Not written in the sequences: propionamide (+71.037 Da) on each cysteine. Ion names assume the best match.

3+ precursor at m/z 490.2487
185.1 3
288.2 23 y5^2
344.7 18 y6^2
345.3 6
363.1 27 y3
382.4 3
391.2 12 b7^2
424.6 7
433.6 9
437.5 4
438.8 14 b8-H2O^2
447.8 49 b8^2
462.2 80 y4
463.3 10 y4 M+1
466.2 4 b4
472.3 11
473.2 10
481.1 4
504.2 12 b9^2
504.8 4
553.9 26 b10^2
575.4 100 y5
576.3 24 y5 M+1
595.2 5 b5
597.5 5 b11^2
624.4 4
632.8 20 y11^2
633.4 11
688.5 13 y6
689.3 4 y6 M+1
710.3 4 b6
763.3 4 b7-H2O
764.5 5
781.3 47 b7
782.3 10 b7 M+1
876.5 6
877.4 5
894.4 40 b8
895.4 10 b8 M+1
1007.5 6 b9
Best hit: GFNFEDAILVSEK (99%)
Mods: none
Chemical formula: C67H101N15O22
Precursor error: -0.2 ppm
Intensity explained: 86%
Bonds covered: 9 of 12
Precursor neutral mass: 1467.724 Da
Order not fixed by the main ion series: G1-F2, N3-F4, E12-K13

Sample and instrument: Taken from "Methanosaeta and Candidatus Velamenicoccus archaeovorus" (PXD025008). Recorded for this sample: run type: fraction series; organism: Methanosaeta and Candidatus Velamenicoccus archaeovorus (enrichment culture); material: cells; medium: methanogenic medium with limonene as carbon source; extract: 10 000 S pellet (10kS cells); fraction: gel slice 02. Proteolysis: trypsin. The spectra come from LTQ Orbitrap Velos, and fragmentation was by CID. Fragment m/z values are accurate only to about 0.5.